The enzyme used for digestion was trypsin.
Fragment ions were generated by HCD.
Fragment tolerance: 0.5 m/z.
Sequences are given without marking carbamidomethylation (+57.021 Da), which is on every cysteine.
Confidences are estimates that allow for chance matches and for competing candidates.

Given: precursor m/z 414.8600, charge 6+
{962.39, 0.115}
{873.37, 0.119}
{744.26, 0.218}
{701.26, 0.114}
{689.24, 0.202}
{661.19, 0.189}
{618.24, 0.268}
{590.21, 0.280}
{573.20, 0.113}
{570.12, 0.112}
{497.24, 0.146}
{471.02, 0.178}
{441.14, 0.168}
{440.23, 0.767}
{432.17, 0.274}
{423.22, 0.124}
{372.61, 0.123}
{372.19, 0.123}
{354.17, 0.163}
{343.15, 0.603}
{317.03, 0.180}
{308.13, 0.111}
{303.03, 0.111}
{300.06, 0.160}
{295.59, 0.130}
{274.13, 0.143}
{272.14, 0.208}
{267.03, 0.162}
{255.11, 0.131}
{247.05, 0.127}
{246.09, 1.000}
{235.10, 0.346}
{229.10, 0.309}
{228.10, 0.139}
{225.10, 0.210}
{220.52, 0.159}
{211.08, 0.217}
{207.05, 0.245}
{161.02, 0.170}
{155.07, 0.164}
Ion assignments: 272.14 = y2, 343.15 = y3, 440.23 = y4, 701.26 = y6, 274.13 = b2, 590.21 = b4, 295.59 = b4++, 744.26 = b6, 372.61 = b6++, 962.39 = b8, 255.11 = y2-NH3, 423.22 = y4-NH3, 573.20 = b4-NH3, 873.37 = b7-H2O, 246.09 = a2, 441.14 = y4 isotope
Proposed peptide: CICRPGFAPSHEPHHCTPARP
Confidence: 0.90
Other contenders: none
Precursor mass error: +0.2 ppm
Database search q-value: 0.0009
Precursor neutral mass: 2483.116 Da
Stretches of unproven order: C1-I2, C3-R4, P5-G6, F7-A8, P9-H15, C16-T17, R20-P21